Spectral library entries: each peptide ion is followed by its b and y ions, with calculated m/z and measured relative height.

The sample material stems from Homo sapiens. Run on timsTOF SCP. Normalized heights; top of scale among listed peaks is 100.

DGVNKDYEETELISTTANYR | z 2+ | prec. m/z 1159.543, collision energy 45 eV
peak 272.124 70.6 b3
peak 338.182 53.8 y2
peak 386.167 38.6 b4
peak 452.225 43.7 y3
peak 523.262 42.8 y4
peak 624.310 35.3 y5
peak 629.289 100.0 b6
peak 725.358 60.5 y6
peak 792.352 17.7 b7
peak 812.390 38.6 y7
peak 925.474 16.8 y8
peak 1038.558 22.7 y9
peak 1050.438 30.2 b9
peak 1268.648 7.6 y11

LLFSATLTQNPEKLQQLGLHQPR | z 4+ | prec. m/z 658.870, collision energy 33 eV
peak 227.175 74.2 b2
peak 269.148 79.8 y4^2
peak 272.172 51.7 y2
peak 400.230 100.0 y3
peak 410.743 51.7 y7^2
peak 474.772 49.4 y8^2
peak 532.313 24.7 b5
peak 537.289 59.6 y4
peak 650.373 10.1 y5
peak 659.391 58.4 y11^2
peak 707.395 78.7 y6
peak 723.912 59.6 y12^2
peak 746.445 24.7 b7
peak 772.439 73.0 y13^2
peak 820.479 41.6 y7
peak 829.460 48.3 y14^2
peak 944.013 73.0 y16^2
peak 948.537 61.8 y8
peak 992.049 87.6 b18^2
peak 1000.555 49.4 y17^2
peak 1048.591 30.3 b19^2
peak 1076.596 23.6 y9
peak 1086.598 74.2 y19^2
peak 1189.680 51.7 y10

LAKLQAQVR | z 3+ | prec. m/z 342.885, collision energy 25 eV
peak 313.223 72.8 b3
peak 402.246 57.0 y3
peak 473.283 100.0 y4
peak 601.342 21.9 y5
peak 714.426 47.4 y6

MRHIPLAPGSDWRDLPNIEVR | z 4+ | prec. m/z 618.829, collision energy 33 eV
peak 269.650 54.1 b4^2
peak 274.187 43.4 y2
peak 288.149 36.5 b2
peak 318.176 100.0 b5^2
peak 374.718 40.3 b6^2
peak 403.230 14.5 y3
peak 410.237 76.7 b7^2
peak 425.208 45.3 b3
peak 458.763 35.8 b8^2
peak 516.314 22.0 y4
peak 538.292 86.2 b4
peak 588.303 32.1 b11^2
peak 630.357 16.4 y5
peak 635.345 32.7 b5
peak 649.354 44.7 y10^2
peak 706.868 34.6 y11^2
peak 727.410 47.8 y6
peak 748.429 28.9 b6
peak 750.384 64.8 y12^2
peak 778.894 39.6 y13^2
peak 819.466 37.1 b7
peak 827.421 89.9 y14^2
peak 840.494 54.7 y7
peak 862.939 33.3 y15^2
peak 955.521 5.7 y8

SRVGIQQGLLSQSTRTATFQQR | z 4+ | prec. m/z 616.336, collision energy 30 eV
peak 257.161 28.7 b5^2
peak 321.190 24.5 b6^2
peak 400.230 32.9 b4
peak 413.730 100.0 b8^2
peak 470.272 30.6 b9^2
peak 504.273 34.7 y8^2
peak 513.314 34.3 b5
peak 598.313 29.2 y10^2
peak 641.373 22.2 b6
peak 705.858 56.5 y12^2
peak 762.400 21.3 y13^2
peak 769.432 22.2 b7
peak 826.453 21.3 b8
peak 847.453 16.7 y15^2
peak 939.537 32.4 b9

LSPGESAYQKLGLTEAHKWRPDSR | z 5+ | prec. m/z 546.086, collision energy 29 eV
peak 262.151 90.8 y2
peak 472.757 57.1 y7^2
peak 474.231 71.4 y4
peak 541.286 58.2 y8^2
peak 576.805 73.5 y9^2
peak 630.332 96.9 y5
peak 641.326 32.6 y10^2
peak 691.850 68.4 y11^2
peak 748.392 73.5 y12^2
peak 776.903 100.0 y13^2
peak 833.445 44.9 y14^2
peak 897.492 57.1 y15^2

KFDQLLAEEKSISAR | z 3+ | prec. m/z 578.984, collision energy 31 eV
peak 267.156 44.3 y5^2
peak 333.188 20.2 y3
peak 391.198 24.0 b3
peak 446.272 45.4 y4
peak 495.764 15.8 y9^2
peak 519.256 42.6 b4
peak 533.304 100.0 y5
peak 608.848 43.2 y11^2
peak 632.340 51.9 b5
peak 661.399 22.4 y6
peak 672.878 47.0 y12^2
peak 730.391 13.7 y13^2
peak 790.442 27.9 y7
peak 803.925 23.5 y14^2
peak 816.461 23.5 b7
peak 919.484 6.0 y8

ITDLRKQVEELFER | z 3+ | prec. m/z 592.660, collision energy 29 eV
peak 215.139 82.0 b2
peak 304.162 47.2 y2
peak 451.230 11.2 y3
peak 461.237 85.4 y7^2
peak 477.790 67.4 b8^2
peak 564.314 24.7 y4
peak 589.314 10.1 y9^2
peak 599.351 30.3 b5
peak 606.833 47.2 b10^2
peak 667.365 69.7 y10^2
peak 693.357 71.9 y5
peak 723.907 57.3 y11^2
peak 727.446 46.1 b6
peak 781.420 97.8 y12^2
peak 801.430 49.4 b13^2
peak 822.399 42.7 y6
peak 831.944 100.0 y13^2
peak 921.468 57.3 y7
peak 1177.621 10.1 y9

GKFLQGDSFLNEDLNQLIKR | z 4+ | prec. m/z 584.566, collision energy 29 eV
peak 333.192 50.0 b3
peak 416.298 47.9 y3
peak 442.787 85.1 y7^2
peak 446.276 56.4 b4
peak 500.301 80.9 y8^2
peak 529.382 46.8 y4
peak 547.287 53.2 b10^2
peak 564.822 71.3 y9^2
peak 574.335 46.8 b5
peak 621.844 100.0 y10^2
peak 631.356 30.9 b6
peak 657.441 51.1 y5
peak 678.386 63.8 y11^2
peak 746.383 69.1 b7
peak 771.484 63.8 y6
peak 795.436 91.5 y13^2
peak 833.415 23.4 b8
peak 884.568 89.4 y7
peak 980.484 53.2 b9
peak 999.595 69.1 y8
peak 1093.568 25.5 b10
peak 1128.637 10.6 y9

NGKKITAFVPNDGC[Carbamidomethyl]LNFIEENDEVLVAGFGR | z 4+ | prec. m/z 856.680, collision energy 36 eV
peak 303.672 25.4 y6^2
peak 379.209 32.3 y3
peak 409.748 35.8 y8^2
peak 428.262 12.4 b4
peak 430.753 33.8 b8^2
peak 436.230 68.7 y4
peak 474.269 26.4 y9^2
peak 480.287 40.3 b9^2
peak 507.267 65.7 y5
peak 541.346 23.9 b5
peak 606.336 100.0 y6
peak 642.393 21.4 b6
peak 643.349 5.0 b12^2
peak 671.859 11.4 b13^2
peak 713.430 10.4 b7
peak 719.420 44.3 y7
peak 751.875 34.3 b14^2
peak 808.417 33.3 b15^2
peak 818.488 31.8 y8
peak 847.923 24.9 y15^2
peak 860.499 5.0 b8
peak 865.438 30.3 b16^2
peak 947.531 22.9 y9
peak 959.567 20.4 b9
peak 995.514 11.9 b18^2
peak 1062.558 9.0 y10
peak 1181.578 19.9 b21^2
peak 1303.613 17.9 b23^2
peak 1305.643 14.4 y12
peak 1434.686 18.4 y13

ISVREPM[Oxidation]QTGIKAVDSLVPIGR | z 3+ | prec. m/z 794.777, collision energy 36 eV
peak 345.224 56.8 y3
peak 428.748 73.9 y8^2
peak 442.277 60.2 y4
peak 541.346 25.0 y5
peak 558.279 47.7 b10^2
peak 577.848 100.0 y11^2
peak 654.430 47.7 y6
peak 682.388 10.2 b6
peak 713.425 73.9 y14^2
peak 714.387 35.2 b13^2
peak 741.462 23.9 y7
peak 763.922 73.9 b14^2
peak 821.435 31.8 b15^2
peak 829.424 56.8 b7
peak 856.489 53.4 y8
peak 955.557 39.8 y9
peak 1026.594 47.7 y10
peak 1154.689 13.6 y11
peak 1228.635 14.8 b11
peak 1324.795 42.0 y13

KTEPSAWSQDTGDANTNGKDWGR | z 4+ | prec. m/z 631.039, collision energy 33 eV
peak 230.150 30.1 b2
peak 232.140 19.2 y2
peak 359.193 35.6 b3
peak 400.701 36.1 b7^2
peak 418.220 94.0 y3
peak 467.230 32.9 y8^2
peak 508.246 34.3 b9^2
peak 524.252 50.7 y9^2
peak 533.247 50.2 y4
peak 543.277 28.8 b5
peak 559.771 27.9 y10^2
peak 565.759 31.5 b10^2
peak 614.314 77.1 b6
peak 616.283 31.1 b11^2
peak 617.284 26.0 y11^2
peak 645.795 100.0 y12^2
peak 661.342 10.0 y5
peak 696.319 53.9 y13^2
peak 718.363 19.6 y6
peak 753.832 37.9 y14^2
peak 800.394 9.6 b7
peak 817.861 27.4 y15^2
peak 832.406 32.0 y7
peak 861.377 26.0 y16^2
peak 887.426 22.8 b8
peak 933.454 17.3 y8
peak 1015.484 19.2 b9
peak 1047.497 24.7 y9
peak 1118.534 4.1 y10